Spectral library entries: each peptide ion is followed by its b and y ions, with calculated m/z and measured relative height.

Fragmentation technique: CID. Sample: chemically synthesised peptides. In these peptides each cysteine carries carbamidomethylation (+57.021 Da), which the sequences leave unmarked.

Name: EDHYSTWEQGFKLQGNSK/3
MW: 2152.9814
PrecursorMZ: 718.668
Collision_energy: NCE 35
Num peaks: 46
234.145 18 y2
245.077 3 b2
267.138 1 y5^2
273.103 11 b4^2
323.680 7 y6^2
348.188 13 y3
367.143 5 b6^2
382.136 71 b3
387.727 37 y7^2
405.209 73 y4
460.183 6 b7^2
461.261 29 y8^2
489.772 83 y9^2
524.704 11 b8^2
533.268 66 y5
545.199 251 b4
553.801 290 y10^2
588.733 19 b9^2
617.244 14 b10^2
618.323 88 y11^2
646.352 188 y6
690.778 67 b11^2
711.362 134 y12^2
733.279 8 b6
754.826 16 b12^2
761.886 205 y13^2
774.447 84 y7
805.402 999 y14^2
811.368 28 b13^2
875.397 34 b14^2
886.934 787 y15^2
903.908 21 b15^2
919.358 16 b7
921.515 48 y8
955.463 63 y16^2
960.929 35 b16^2
978.537 119 y9
1004.445 92 b17^2
1048.401 57 b8
1106.595 26 y10
1176.459 21 b9
1235.638 7 y11
1380.549 19 b11
1421.717 3 y12
1508.644 1 b12
1609.797 1 y14

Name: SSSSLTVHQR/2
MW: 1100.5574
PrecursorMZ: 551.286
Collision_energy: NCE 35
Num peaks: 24
175.071 60 b2
175.119 60 y1
262.103 15 b3
303.178 256 y2
320.680 36 y5^2
349.135 18 b4
377.222 49 y6^2
400.201 6 b8^2
420.738 217 y7^2
440.236 631 y3
462.219 68 b5
464.230 579 b9^2
464.254 579 y8^2
507.770 144 y9^2
539.305 405 y4
563.267 19 b6
640.353 999 y5
662.336 31 b7
753.437 250 y6
799.394 207 b8
840.469 198 y7
927.453 176 b9
927.501 176 y8
1014.533 2 y9

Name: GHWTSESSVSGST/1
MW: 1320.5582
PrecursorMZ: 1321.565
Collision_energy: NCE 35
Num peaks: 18
381.167 19 b3
450.219 3 y5
482.215 56 b4
537.251 22 y6
569.247 24 b5
624.284 8 y7
698.289 231 b6
753.326 9 y8
785.321 186 b7
840.358 52 y9
872.353 144 b8
941.406 78 y10
971.422 906 b9
1058.454 639 b10
1115.475 364 b11
1127.485 231 y11
1202.507 999 b12
1264.544 27 y12

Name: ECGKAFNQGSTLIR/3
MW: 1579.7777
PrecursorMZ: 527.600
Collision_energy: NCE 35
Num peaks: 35
175.119 31 y1
201.147 4 y3^2
238.102 11 b4^2
251.671 25 y4^2
288.203 129 y2
290.081 30 b2
295.187 17 y5^2
347.102 4 b3
347.155 4 b6^2
387.727 56 y7^2
401.287 166 y3
404.176 107 b7^2
444.749 195 y8^2
468.206 19 b8^2
475.197 36 b4
496.716 12 b9^2
502.335 247 y4
518.283 114 y9^2
540.232 4 b10^2
553.801 77 y10^2
589.367 258 y5
590.756 76 b11^2
617.849 21 y11^2
646.359 999 y12^2
646.388 999 y6
647.298 218 b12^2
693.302 11 b6
703.840 8 b13^2
726.375 7 y13^2
774.447 50 y7
807.345 13 b7
888.490 8 y8
935.404 1 b8
992.425 1 b9
1106.595 1 y10

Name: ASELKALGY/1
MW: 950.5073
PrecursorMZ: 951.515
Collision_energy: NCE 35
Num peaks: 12
288.119 21 b3
352.187 16 y3
401.203 121 b4
423.224 7 y4
529.298 100 b5
551.319 75 y5
600.335 373 b6
664.403 104 y6
713.419 999 b7
770.441 467 b8
793.445 24 y7
880.477 4 y8

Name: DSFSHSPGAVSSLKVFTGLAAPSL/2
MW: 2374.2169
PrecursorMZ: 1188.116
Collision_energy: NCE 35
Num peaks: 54
387.224 28 y4
437.167 2 b4
458.261 8 y5
571.345 28 y6
574.226 63 b5
580.254 4 b12^2
628.366 22 y7
652.385 2 y13^2
661.258 321 b6
695.901 1 y14^2
700.844 12 b14^2
729.414 24 y8
745.435 9 y15^2
750.378 11 b15^2
758.310 15 b7
809.464 6 y17^2
815.332 34 b8
823.912 24 b16^2
857.991 29 y18^2
876.483 45 y9
886.369 140 b9
901.507 52 y19^2
902.947 34 b18^2
959.489 129 b19^2
970.036 39 y20^2
975.551 11 y10
985.437 434 b10
995.007 232 b20^2
1013.552 62 y21^2
1030.526 999 b21^2
1072.469 89 b11
1079.052 70 b22^2
1087.086 28 y22^2
1103.646 99 y11
1122.568 114 b23^2
1130.602 231 y23^2
1159.501 46 b12
1216.730 20 y12
1272.585 220 b13
1303.762 33 y13
1390.794 111 y14
1400.680 170 b14
1489.862 47 y15
1499.749 40 b15
1560.900 13 y16
1617.921 14 y17
1646.817 78 b16
1714.974 258 y18
1747.865 42 b17
1802.006 86 y19
1804.886 25 b18
1917.970 47 b19
1939.065 3 y20
1989.008 69 b20

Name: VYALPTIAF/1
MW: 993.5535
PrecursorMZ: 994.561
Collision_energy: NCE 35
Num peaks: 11
334.176 42 b3
350.207 29 y3
447.260 89 b4
451.255 14 y4
544.313 33 b5
548.308 999 y5
645.361 291 b6
661.392 185 y6
732.429 77 y7
758.445 973 b7
829.482 640 b8

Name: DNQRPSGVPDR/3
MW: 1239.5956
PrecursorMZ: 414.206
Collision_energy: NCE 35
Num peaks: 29
145.577 1 y2^2
175.119 43 y1
194.103 263 y3^2
230.077 105 b2
243.637 12 y4^2
257.622 45 b4^2
272.148 4 y5^2
290.146 41 y2
306.148 7 b5^2
315.664 1 y6^2
349.664 27 b6^2
358.136 28 b3
387.199 999 y3
442.241 233 y8^2
476.236 4 b9^2
486.267 16 y4
506.270 501 y9^2
514.237 65 b4
533.749 14 b10^2
543.289 60 y5
563.292 9 y10^2
611.290 1 b5
630.321 20 y6
698.322 4 b6
727.373 34 y7
755.343 28 b7
854.411 42 b8
951.464 1 b9
1011.533 1 y9

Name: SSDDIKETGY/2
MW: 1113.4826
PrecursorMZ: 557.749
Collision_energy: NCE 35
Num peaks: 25
175.071 81 b2
182.081 167 y1
239.103 247 y2
290.098 62 b3
299.148 1 y5^2
340.150 93 y3
355.690 2 y6^2
388.177 6 b7^2
405.125 234 b4
413.203 7 y7^2
438.701 5 b8^2
467.212 42 b9^2
469.193 55 y4
470.717 58 y8^2
514.233 55 y9^2
518.209 465 b5
597.288 999 y5
646.304 36 b6
710.372 309 y6
775.347 173 b7
825.399 253 y7
876.395 431 b8
933.416 408 b9
940.426 546 y8
1027.458 13 y9

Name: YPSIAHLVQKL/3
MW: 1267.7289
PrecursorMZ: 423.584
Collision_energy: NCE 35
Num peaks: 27
132.102 14 y1
244.166 17 y4^2
260.197 18 y2
261.123 127 b2
300.708 35 y5^2
335.171 57 b6^2
348.155 5 b3
369.237 520 y6^2
388.255 33 y3
391.713 53 b7^2
404.756 119 y7^2
441.248 9 b8^2
461.239 59 b4
461.298 59 y8^2
487.324 92 y4
504.814 452 y9^2
505.277 263 b9^2
532.277 11 b5
553.340 999 y10^2
569.324 71 b10^2
600.408 48 y5
669.336 30 b6
737.467 7 y6
808.504 6 y7
881.488 2 b8
921.588 1 y8
1009.547 8 b9

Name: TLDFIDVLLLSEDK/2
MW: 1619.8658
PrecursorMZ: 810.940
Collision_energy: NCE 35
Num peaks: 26
262.140 188 y2
330.166 196 b3
391.182 41 y3
409.237 22 y7^2
458.771 22 y8^2
477.234 24 b4
478.214 565 y4
516.285 118 y9^2
590.318 235 b5
591.298 473 y5
703.874 205 y12^2
704.383 583 y6
705.345 252 b6
760.416 140 y13^2
817.467 207 y7
916.535 118 y8
917.498 165 b8
1030.582 134 b9
1031.562 999 y9
1143.666 416 b10
1144.646 317 y10
1230.698 236 b11
1291.714 183 y11
1359.741 355 b12
1406.741 389 y12
1474.768 149 b13

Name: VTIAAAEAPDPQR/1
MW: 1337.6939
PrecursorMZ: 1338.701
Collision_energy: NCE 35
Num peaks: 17
400.230 999 y3
456.282 2 b5
515.257 24 y4
527.319 11 b6
612.310 50 y5
656.361 7 b7
683.347 511 y6
727.398 17 b8
812.390 18 y7
824.451 4 b9
883.427 37 y8
939.478 3 b10
954.464 30 y9
1025.501 46 y10
1138.585 51 y11
1164.589 11 b12
1239.633 16 y12